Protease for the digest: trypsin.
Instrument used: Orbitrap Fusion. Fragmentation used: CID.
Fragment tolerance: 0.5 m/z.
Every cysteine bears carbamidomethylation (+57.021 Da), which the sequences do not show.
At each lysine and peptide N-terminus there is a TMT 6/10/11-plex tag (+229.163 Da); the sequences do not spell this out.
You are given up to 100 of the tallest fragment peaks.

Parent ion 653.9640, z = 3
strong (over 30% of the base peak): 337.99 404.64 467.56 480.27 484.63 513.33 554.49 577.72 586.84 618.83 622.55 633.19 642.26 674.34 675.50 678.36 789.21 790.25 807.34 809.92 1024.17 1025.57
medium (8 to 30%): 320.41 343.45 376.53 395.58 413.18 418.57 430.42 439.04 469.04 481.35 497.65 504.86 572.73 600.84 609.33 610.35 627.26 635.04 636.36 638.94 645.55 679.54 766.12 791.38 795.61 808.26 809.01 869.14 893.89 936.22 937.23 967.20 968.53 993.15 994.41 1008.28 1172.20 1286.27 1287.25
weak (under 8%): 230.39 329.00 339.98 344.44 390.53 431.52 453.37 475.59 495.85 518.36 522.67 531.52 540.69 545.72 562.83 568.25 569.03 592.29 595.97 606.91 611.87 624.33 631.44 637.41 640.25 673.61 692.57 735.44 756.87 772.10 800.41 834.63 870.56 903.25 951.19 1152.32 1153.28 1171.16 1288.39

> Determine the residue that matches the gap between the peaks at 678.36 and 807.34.
Difference 128.98, in line with glutamate (E) (residue mass 129.04).

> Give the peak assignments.
ion	m/z
y6^2	337.99
y3	343.45
y7^2	395.58
y4-NH3	413.18
y4	430.42
y4 isotope	431.52
y8^2	469.04
y9^2	497.65
b9-H2O^2	635.04
y6	674.34
y6 isotope	675.50
b4	678.36
b4 isotope	679.54
b11-H2O^2	756.87
b11^2	766.12
y13^2	772.10
y7	789.21
y7 isotope	790.25
b12-H2O^2	800.41
b5	807.34
b5 isotope	808.26

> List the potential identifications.
  STPYECGFDPM(ox)SPAR [near certain, 99%]

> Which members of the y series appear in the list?
y3, y4, y6, y7, y8, y9 and y13.